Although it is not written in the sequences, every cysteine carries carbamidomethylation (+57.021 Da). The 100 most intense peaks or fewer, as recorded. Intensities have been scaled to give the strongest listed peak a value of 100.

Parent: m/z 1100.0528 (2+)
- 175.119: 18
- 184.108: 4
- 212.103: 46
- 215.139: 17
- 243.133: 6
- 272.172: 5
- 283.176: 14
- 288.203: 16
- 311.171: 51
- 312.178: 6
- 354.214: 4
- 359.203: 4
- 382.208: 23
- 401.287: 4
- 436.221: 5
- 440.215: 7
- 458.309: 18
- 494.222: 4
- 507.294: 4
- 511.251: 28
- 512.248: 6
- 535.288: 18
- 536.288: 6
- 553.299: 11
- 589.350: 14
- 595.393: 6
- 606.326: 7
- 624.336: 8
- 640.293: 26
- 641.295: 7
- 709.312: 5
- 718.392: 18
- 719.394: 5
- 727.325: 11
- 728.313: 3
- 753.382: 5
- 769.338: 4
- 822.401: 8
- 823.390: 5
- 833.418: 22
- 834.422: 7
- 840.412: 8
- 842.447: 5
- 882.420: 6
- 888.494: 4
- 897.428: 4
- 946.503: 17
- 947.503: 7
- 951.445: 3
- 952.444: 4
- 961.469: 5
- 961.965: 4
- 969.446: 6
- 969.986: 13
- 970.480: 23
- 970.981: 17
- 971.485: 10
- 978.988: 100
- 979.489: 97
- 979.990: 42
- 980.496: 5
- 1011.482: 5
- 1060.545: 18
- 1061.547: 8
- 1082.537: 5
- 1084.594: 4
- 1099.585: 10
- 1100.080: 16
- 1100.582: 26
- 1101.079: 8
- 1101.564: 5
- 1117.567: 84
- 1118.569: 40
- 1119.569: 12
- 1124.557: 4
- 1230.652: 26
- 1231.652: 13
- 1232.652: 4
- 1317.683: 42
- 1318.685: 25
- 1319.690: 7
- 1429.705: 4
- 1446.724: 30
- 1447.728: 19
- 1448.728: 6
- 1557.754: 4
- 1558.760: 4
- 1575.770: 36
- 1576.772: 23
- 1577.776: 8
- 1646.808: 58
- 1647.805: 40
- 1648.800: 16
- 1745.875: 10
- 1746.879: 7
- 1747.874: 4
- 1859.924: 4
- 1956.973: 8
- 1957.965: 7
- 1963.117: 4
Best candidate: EIPNVAEESLGNLDEMGIIR (high)
Mods: none; Formula: C93H155N25O34S; Error: +1.0 ppm; Cleavages seen: 18 of 19; Neutral mass: 2198.091 Da; Residues whose order the peaks leave open: E1-I2
Fragment annotation: 978.988 (y18++), 979.489 (y18++ M+1), 1117.567 (y10+), 1646.808 (y15+), 311.171 (int PNV), 212.103 (int PN), 979.990 (y18++ M+2), 1317.683 (y12+), 1118.569 (y10+ M+1), 1647.805 (y15+ M+1), 1575.770 (y14+), 1446.724 (y13+), 511.251 (int PNVAE), 1230.652 (y11+), 640.293 (int PNVAEE), 1318.685 (y12+ M+1), 1576.772 (y14+ M+1), 970.480 (y18-NH3++), 382.208 (int PNVA), 833.418 (y7+), 1447.728 (y13+ M+1), 175.119 (y1+), 535.288 (b5-H2O+), 718.392 (y6+), 1060.545 (y9+), 458.309 (y4+), 946.503 (y8+), 215.139 (a2+), 970.981 (y18-NH3++ M+1), 1648.800 (y15+ M+2), 288.203 (y2+), 589.350 (y5+), 1231.652 (y11+ M+1), 969.986 (y18-H2O++), 1119.569 (y10+ M+2), 553.299 (b5+), 971.485 (y18-NH3++ M+2), 1745.875 (y16+), 1577.776 (y14+ M+2), 1061.547 (y9+ M+1), 1956.973 (y18+), 624.336 (b6+), 834.422 (y7+ M+1), 1319.690 (y12+ M+2), 1746.879 (y16+ M+1), 641.295 (int PNVAEE M+1), 606.326 (b6-H2O+), 1957.965 (y18+ M+1), 947.503 (y8+ M+1), 969.446 (b9+), 536.288 (b5-H2O+ M+1), 1448.728 (y13+ M+2), 243.133 (b2+), 882.420 (b8+), 719.394 (y6+ M+1), 1082.537 (b10+), 980.496 (y18++ M+3), 753.382 (b7+), 436.221 (b4-H2O+), 1557.754 (y14-H2O+), 401.287 (y3+), 1558.760 (y14-H2O+ M+1), 1232.652 (y11+ M+2), 184.108 (int PN-CO), 1747.874 (y16+ M+2), 1429.705 (y13-NH3+), 1859.924 (y17+), 951.445 (b9-H2O+)

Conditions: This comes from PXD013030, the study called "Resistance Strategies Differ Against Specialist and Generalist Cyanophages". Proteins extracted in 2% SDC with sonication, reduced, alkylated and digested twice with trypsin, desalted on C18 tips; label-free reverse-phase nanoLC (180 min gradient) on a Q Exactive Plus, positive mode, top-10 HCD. Experimental condition: organism: Synechococcus; treatment: cyanophage infection. The protease here was trypsin. Ions fragmented via HCD.